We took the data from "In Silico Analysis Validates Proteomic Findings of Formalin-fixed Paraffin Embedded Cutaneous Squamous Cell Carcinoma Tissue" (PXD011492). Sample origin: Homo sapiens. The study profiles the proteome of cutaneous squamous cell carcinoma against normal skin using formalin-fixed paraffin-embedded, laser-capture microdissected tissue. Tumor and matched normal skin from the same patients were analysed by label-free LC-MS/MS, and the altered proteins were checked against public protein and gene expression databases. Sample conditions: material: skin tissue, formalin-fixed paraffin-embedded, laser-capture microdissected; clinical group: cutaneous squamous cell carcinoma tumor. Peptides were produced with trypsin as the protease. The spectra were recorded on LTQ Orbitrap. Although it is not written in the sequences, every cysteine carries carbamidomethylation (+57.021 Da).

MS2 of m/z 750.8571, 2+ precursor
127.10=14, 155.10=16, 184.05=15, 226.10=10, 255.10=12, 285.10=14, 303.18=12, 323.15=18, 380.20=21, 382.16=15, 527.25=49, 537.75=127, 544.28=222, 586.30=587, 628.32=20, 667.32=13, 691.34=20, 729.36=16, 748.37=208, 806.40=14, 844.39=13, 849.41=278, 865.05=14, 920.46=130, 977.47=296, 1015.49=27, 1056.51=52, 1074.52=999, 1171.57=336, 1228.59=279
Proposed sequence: unknown